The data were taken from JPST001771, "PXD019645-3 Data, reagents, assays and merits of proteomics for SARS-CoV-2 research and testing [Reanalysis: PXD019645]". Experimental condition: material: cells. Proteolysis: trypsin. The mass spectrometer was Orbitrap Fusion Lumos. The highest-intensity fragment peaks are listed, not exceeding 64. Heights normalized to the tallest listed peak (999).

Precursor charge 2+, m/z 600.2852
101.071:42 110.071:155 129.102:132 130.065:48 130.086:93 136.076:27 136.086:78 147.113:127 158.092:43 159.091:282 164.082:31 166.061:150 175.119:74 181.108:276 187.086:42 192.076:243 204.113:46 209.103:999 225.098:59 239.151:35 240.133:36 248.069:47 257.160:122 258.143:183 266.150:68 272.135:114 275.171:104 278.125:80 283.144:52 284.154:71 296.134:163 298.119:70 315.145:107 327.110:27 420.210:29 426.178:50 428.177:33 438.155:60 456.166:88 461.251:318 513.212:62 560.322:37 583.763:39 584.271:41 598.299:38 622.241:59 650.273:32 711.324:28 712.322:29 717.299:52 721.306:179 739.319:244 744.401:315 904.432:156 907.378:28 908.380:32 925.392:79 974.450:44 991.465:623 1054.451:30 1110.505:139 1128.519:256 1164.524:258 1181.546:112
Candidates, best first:
1. AHSC[+57.0215]PSVWQK (99%)
Molecular formula: C52H78N16O15S
Error: +0.4 ppm
Explained intensity: 74%
Bond coverage: 8 of 9
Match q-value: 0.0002
Stretches of unproven order: P5-S6
Annotation:
- 101.071: Q immonium
- 110.071: H immonium
- 129.102: y1-H2O
- 130.086: y1-NH3
- 147.113: y1
- 159.091: W immonium
- 181.108: a2
- 209.103: b2
- 225.098: int. HS
- 248.069: int. SC[+57.0215]
- 257.160: y2-H2O
- 258.143: y2-NH3
- 275.171: y2
- 278.125: b3-H2O
- 296.134: b3
- 315.145: int. WQ
- 438.155: b4-H2O
- 456.166: b4
- 461.251: y3
- 560.322: y4
- 598.299: int. PSVWQ
- 622.241: b6-H2O
- 711.324: a7
- 721.306: b7-H2O
- 739.319: b7
- 744.401: y6
- 904.432: y7
- 907.378: b8-H2O
- 908.380: b8-H2O M+1
- 925.392: b8
- 974.450: y8-NH3
- 991.465: y8
- 1110.505: y9-H2O
- 1128.519: y9